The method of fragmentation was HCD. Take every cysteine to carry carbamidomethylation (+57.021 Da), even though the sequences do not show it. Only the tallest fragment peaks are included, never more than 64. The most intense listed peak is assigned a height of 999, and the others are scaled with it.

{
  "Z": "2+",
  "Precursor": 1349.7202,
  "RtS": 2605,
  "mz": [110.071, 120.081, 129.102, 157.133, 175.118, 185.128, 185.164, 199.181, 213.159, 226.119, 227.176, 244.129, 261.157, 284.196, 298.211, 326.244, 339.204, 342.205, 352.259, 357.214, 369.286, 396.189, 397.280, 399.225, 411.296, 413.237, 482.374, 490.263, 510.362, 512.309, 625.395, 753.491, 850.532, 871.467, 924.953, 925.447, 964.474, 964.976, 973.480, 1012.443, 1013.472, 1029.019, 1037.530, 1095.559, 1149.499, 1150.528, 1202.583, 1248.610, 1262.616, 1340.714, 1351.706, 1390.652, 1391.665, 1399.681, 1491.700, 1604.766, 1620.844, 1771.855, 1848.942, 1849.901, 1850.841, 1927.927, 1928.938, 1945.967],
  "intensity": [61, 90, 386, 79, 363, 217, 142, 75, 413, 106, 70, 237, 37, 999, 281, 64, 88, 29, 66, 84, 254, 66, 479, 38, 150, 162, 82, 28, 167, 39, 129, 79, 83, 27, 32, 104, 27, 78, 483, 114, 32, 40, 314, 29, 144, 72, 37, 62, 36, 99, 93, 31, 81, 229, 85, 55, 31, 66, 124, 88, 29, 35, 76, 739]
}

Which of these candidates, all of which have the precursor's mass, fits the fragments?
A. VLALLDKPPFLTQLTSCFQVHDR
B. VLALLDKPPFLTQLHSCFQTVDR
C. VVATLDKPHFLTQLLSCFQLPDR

Chosen: B (VLALLDKPPFLTQLHSCFQTVDR).

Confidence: 99%
Ions assigned:
y1	175.12
y4	490.26
y8	1012.44
y9	1149.50
y10	1262.62
y11	1390.65
y12	1491.70
y13	1604.77
y15	1848.94
y15^2	924.95
y16	1945.97
y16^2	973.48
y17^2	1037.53
b2	213.16
b3	284.20
b4	397.28
b5	510.36
b6	625.40
b7	753.49
b8	850.53
y16-H2O	1927.93
y16-NH3	1928.94
y16-H2O^2	964.47
y16-NH3^2	964.98
y17-NH3^2	1029.02
a2	185.16
a4	369.29
p-H2O^2	1340.71
internal LA-CO	157.13
internal LA	185.13
internal LL-CO	199.18
internal LL	227.18
internal DK	244.13
internal FL	261.16
internal LAL	298.21
internal LDK	357.21
internal LALL	411.30
internal ALLD	413.24
imm. H	110.07
imm. F	120.08